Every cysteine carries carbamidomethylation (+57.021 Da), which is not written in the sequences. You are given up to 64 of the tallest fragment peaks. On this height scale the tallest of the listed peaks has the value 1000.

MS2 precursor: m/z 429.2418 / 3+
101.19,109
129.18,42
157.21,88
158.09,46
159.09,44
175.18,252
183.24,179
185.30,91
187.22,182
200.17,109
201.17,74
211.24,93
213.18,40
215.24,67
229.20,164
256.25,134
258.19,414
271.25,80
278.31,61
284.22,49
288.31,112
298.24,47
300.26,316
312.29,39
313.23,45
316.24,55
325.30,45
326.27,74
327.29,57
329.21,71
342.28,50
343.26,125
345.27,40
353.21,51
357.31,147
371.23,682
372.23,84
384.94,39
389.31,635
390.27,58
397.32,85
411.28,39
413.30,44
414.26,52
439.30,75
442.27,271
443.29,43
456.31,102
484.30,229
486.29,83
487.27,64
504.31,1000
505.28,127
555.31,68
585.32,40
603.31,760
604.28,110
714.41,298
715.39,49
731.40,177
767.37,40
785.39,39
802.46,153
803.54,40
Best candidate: IDAALAQVDTLR [99%]
Mods: none; Monoisotopic mass: 1284.7038 Da; Share of listed intensity explained: 68%; Cleavages seen: 10 of 11; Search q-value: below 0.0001; Observed mass: 1284.704 Da; Order taken from the database: I1-D2
Ions assigned: {"175.18": "y1", "288.31": "y2", "389.31": "y3", "504.31": "y4", "603.31": "y5", "731.40": "y6", "802.46": "y7", "229.20": "b2", "300.26": "b3", "371.23": "b4", "484.30": "b5", "555.31": "b6", "278.31": "b6^2", "342.28": "b7^2", "157.21": "y1-H2O", "271.25": "y2-NH3", "486.29": "y4-H2O", "585.32": "y5-H2O", "714.41": "y6-NH3", "357.31": "y6-H2O^2", "211.24": "b2-H2O", "353.21": "b4-H2O", "343.26": "a4", "456.31": "a5", "390.27": "y3 M+1", "505.28": "y4 M+1", "604.28": "y5 M+1", "715.39": "y6-NH3 M+1", "803.54": "y7 M+1"}

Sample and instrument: Species: Salmonella phage SPN3US. enzyme=trypsin. Instrument: Orbitrap Fusion Lumos. Fragment masses are of low resolution, good to about 0.5 m/z.